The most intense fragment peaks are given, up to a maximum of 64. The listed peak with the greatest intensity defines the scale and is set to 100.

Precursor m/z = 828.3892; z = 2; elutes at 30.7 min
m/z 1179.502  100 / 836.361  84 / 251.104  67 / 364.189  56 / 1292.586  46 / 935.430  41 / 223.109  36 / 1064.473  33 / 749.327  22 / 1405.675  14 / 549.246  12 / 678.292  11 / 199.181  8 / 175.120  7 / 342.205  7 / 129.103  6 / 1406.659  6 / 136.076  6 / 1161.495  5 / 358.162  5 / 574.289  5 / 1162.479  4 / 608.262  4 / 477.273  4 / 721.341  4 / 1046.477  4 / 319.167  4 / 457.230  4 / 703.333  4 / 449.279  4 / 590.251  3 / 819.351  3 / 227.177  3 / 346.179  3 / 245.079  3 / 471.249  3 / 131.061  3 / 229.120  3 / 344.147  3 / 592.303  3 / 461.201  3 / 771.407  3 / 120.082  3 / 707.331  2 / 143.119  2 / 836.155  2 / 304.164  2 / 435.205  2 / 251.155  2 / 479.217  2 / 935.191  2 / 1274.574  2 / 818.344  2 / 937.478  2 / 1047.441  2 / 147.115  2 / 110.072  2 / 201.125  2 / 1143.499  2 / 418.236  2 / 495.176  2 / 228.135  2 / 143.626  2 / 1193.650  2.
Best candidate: SYLIDEVSAENMER
Assignment confidence: 0.99
Modified residues: none | Molecular formula: C69H110N18O27S | Theoretical neutral mass: 1654.7509 Da | Explained intensity: 90% | Backbone bonds with an ion: 12 of 13 | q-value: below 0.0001 | Protein: Uncharacterized protein (C3Y92_13370, A0A4P6HS40) | Order not fixed by the main ion series: S1-Y2
Assigned peaks:
mz,ion
1179.502,y10
836.361,y7
251.104,b2
364.189,b3
1292.586,y11
935.430,y8
223.109,a2
1064.473,y9
749.327,y6
1405.675,y12
549.246,y4
678.292,y5
199.181,int LI-CO
175.120,y1
342.205,int LID
136.076,immonium Y
1161.495,y10-H2O
358.162,int IDE
574.289,b5-H2O
1162.479,y10-NH3
477.273,b4
721.341,b6
457.230,int IDEV
703.333,y12²⁺
449.279,a4
590.251,y10²⁺
227.177,int LI
346.179,b3-H2O
245.079,int DE
471.249,int LIDE
229.120,int ID
344.147,int DEV
592.303,b5
304.164,y2
435.205,y3
1274.574,y11-H2O
818.344,y7-H2O
1047.441,y9-NH3
201.125,int ID-CO

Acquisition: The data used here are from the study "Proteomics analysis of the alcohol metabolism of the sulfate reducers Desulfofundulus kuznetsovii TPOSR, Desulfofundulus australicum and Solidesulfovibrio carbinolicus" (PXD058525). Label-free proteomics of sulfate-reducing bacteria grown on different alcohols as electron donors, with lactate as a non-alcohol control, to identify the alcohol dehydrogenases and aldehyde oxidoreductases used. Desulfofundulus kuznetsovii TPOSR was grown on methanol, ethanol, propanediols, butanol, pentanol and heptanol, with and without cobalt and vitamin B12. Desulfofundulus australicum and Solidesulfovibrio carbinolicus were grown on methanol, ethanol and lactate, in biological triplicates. Conditions of this sample: material: cells; genotype: wild type; treatment: electron donor: methanol; dose: 20 mM; medium: sulfate basal medium with cobalt and vitamin B12; time: mid-exponential phase. Proteins were subjected to digestion with trypsin. The mass spectrometer used was Orbitrap Exploris 480, with HCD as the fragmentation method.